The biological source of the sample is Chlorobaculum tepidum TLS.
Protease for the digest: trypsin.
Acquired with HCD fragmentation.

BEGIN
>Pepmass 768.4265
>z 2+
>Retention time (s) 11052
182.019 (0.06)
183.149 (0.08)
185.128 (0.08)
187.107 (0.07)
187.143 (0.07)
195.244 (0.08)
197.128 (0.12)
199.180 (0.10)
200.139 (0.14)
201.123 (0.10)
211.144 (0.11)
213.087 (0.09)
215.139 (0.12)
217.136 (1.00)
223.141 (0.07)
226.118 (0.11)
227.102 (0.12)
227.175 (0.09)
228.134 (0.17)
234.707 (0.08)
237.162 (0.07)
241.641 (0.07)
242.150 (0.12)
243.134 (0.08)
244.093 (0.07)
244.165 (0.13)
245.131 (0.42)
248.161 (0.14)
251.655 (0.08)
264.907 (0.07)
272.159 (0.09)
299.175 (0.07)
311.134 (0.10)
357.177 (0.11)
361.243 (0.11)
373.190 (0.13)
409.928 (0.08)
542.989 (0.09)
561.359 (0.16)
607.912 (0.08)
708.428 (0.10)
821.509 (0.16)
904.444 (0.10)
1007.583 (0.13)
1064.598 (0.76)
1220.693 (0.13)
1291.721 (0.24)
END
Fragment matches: 248.16 -> y2, 361.24 -> y3, 561.36 -> y5, 708.43 -> y6, 821.51 -> y7, 1007.58 -> y9, 1064.60 -> y10, 1220.69 -> y12, 1291.72 -> y13, 245.13 -> b2, 373.19 -> b4, 217.14 -> a2, 185.13 -> internal-LA, 187.14 -> internal-LT-CO, 197.13 -> internal-LT-H2O, 199.18 -> internal-LL-CO, 201.12 -> internal-SL, 215.14 -> internal-LT, 227.18 -> internal-LL, 228.13 -> internal-AGV, 242.15 -> internal-LAG, 243.13 -> internal-EL, 244.09 -> internal-GGE, 357.18 -> internal-GGEL
Plausible peptides:
1. MLAGVGGELFSLLTK (prob. 99%)
Elemental formula: C70H118N16O20S
Calculated mass: 1534.8429 Da
Precursor error: -2.9 ppm
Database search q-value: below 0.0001
Organism: Chlorobaculum tepidum
Measured neutral mass: 1534.838 Da